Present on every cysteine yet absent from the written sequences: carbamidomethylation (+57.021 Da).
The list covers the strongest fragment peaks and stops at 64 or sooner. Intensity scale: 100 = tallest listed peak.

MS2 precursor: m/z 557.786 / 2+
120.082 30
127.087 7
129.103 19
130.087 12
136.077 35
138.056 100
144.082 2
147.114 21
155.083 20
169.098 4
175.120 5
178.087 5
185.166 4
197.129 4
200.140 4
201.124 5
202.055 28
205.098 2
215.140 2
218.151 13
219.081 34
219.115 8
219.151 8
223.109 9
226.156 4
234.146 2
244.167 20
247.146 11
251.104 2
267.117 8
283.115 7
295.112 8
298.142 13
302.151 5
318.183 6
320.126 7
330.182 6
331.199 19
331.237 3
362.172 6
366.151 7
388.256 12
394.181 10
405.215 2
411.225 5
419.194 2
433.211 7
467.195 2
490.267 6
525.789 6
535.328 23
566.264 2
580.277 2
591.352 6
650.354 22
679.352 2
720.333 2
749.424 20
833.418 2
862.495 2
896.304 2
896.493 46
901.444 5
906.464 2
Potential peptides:
1) AM(+15.99)FVDFGLAK - 99%
Mods: oxidation on M2; Calculated monoisotopic mass: 1113.5529 Da; Cleavages seen: 8 of 9
Annotated peaks: 120.082: imm. F, 129.103: y1-H2O, 130.087: y1-NH3, 147.114: y1, 155.083: b2-CH4SO, 200.140: y2-H2O, 201.124: y2-NH3, 218.151: y2, 219.081: b2, 302.151: b3-CH4SO, 318.183: internal FGL, 320.126: internal DFG, 331.237: y3, 362.172: internal FVD, 366.151: b3, 388.256: y4, 394.181: internal M(+15.99)FV, 419.194: internal VDFG, 433.211: internal DFGL, 525.789: precursor-CH4SO++, 535.328: y5, 650.354: y6, 749.424: y7, 896.493: y8

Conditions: This sample is of Arabidopsis thaliana origin. Sample conditions: strain: Col-0; genotype: wild type; material: seedlings (cotyledons); treatment: lincomycin; time: 6 days after sowing; extract: soluble protein fraction. For digestion, trypsin was used. Instrument for these spectra: Q Exactive.